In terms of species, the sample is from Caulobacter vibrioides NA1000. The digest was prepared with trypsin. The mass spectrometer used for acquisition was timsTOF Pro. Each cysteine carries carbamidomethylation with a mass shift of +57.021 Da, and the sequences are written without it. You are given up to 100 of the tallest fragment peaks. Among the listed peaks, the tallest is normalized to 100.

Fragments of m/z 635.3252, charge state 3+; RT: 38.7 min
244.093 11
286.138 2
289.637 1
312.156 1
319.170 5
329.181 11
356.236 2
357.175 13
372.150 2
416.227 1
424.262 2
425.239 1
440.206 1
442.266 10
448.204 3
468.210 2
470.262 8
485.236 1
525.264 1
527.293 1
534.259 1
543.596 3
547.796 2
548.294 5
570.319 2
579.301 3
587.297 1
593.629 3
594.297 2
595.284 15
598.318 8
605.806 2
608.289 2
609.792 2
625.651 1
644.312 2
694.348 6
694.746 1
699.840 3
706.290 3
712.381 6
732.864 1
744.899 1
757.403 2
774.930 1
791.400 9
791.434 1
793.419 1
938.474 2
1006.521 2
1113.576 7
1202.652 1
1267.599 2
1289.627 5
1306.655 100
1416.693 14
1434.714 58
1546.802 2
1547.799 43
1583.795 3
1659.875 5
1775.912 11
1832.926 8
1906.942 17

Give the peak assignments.
244.093: b3; 286.138: internal GDL; 289.637: y5-NH3²⁺; 319.170: y3; 329.181: a4; 357.175: b4; 442.266: a5; 470.262: b5; 547.796: y9²⁺; 548.294: b10-H2O²⁺; 595.284: y5; 598.318: b6; 605.806: b11²⁺; 694.348: y6; 712.381: internal PDRFPV; 791.400: y7; 793.419: b14²⁺; 938.474: y8; 1113.576: b10; 1289.627: y11-NH3; 1306.655: y11; 1416.693: y12-H2O; 1434.714: y12; 1547.799: y13; 1775.912: y15; 1832.926: y16

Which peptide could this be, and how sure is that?
AGDLIQPDRFPVFESGR
Conf.: almost certain